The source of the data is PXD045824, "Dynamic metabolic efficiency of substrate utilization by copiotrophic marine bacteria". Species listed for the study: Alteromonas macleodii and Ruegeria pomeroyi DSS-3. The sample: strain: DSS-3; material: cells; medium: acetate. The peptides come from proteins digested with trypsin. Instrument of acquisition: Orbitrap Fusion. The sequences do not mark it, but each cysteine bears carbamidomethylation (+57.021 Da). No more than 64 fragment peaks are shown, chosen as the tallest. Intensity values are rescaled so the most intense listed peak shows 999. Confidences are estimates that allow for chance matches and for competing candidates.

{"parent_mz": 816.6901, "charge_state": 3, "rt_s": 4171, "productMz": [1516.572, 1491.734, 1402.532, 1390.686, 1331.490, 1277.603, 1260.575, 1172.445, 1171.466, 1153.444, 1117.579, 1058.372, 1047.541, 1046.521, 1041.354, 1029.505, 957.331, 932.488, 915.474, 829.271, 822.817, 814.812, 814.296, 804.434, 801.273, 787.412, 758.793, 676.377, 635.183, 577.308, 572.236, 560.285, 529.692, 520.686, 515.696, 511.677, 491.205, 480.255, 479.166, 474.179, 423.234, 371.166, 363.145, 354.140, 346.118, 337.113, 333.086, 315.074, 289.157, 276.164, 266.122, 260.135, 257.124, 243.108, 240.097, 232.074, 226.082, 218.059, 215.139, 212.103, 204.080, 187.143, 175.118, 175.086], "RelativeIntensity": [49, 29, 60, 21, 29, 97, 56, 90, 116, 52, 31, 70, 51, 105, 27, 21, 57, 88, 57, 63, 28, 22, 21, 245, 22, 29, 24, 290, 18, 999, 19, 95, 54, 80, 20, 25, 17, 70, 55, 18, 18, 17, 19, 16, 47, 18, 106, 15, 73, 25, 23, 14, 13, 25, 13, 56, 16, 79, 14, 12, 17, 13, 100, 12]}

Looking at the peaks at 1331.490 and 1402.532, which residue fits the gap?
The residue matching the gap of 71.042 is alanine (A), residue mass 71.037.

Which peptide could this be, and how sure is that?
* CGDCAAGHQTICANQQVPGFTR: 0.99

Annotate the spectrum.
- y1 +R, 175.118
- y2 +T, 276.164
- y3 +F, 423.234
- y4 +G, 480.255
- y5 +P, 577.308
- y5^2+, 289.157
- y6 +V, 676.377
- y7 +Q, 804.434
- y8 +Q, 932.488
- y10 +AN, 1117.579
- y11 +C, 1277.603
- y12 +I, 1390.686
- y13 +T, 1491.734
- b2 +CG, 218.059
- b3 +D, 333.086
- b6 +CAA, 635.183
- b8 +GH, 829.271
- b9 +Q, 957.331
- b9^2+, 479.166
- b10 +T, 1058.372
- b10^2+, 529.692
- b11 +I, 1171.466
- b12 +C, 1331.490
- b13 +A, 1402.532
- b14 +N, 1516.572
- b14^2+, 758.793
- b15^2+ +Q, 822.817
- y5-17, 560.285
- y7-17, 787.412
- y8-17, 915.474
- y9-17, 1029.505
- y11-17, 1260.575
- b3-18, 315.074
- b10-17, 1041.354
- b10-18^2+, 520.686
- b11-18, 1153.444
- b15-17^2+, 814.296
- a8, 801.273
- int. TI-28, 187.143
- int. CA-28, 204.080
- int. TI, 215.139
- int. CA, 232.074
- int. NQ, 243.108
- int. QQ, 257.124
- int. HQ, 266.122
- int. CAN, 346.118
- int. NQQ, 371.166
- int. CANQ, 474.179

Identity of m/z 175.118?
For m/z 175.118, the assignment is y1: the last residue (R), charge 1+.

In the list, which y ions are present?
y1, y2, y3, y4, y5, y6, y7, y8, y10, y11, y12 and y13.